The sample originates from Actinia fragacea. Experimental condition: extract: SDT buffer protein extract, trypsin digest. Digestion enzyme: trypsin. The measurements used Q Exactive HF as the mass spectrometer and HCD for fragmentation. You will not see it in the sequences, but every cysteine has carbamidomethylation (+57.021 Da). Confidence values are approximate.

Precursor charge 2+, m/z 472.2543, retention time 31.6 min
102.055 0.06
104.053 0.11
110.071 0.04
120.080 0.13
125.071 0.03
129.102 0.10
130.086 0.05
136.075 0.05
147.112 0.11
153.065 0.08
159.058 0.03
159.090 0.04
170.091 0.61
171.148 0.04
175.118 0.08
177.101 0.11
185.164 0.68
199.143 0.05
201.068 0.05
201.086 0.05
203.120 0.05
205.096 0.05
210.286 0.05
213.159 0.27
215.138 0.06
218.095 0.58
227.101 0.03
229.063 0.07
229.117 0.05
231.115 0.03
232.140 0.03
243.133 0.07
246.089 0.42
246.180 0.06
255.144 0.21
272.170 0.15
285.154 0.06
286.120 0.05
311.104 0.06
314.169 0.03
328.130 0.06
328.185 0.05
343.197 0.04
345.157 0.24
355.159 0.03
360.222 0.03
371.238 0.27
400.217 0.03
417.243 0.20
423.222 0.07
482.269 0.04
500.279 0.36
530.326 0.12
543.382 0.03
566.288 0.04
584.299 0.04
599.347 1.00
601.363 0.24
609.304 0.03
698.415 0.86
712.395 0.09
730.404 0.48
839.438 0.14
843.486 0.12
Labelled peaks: 175.118 = y1 +R, 272.170 = y2 +P, 371.238 = y3 +V, 500.279 = y4 +E, 599.347 = y5 +V, 698.415 = y6 +V, 246.089 = b2 +NM, 345.157 = b3 +V, 255.144 = y2-NH3, 482.269 = y4-H2O, 229.063 = b2-NH3, 328.130 = b3-NH3, 218.095 = a2, 171.148 = internal VV-CO, 199.143 = internal VV, 203.120 = internal MV-CO, 229.117 = internal VE, 231.115 = internal MV, 328.185 = internal VVE, 102.055 = imm E, 104.053 = imm M
Peptide call: NMVVEVPR - firm, 99%
Monoisotopic mass: 942.4957 Da | Matched intensity: 50% | Bond coverage: 6 of 7 | Precursor neutral mass: 942.494 Da | Order not shown by the fragments: N1-M2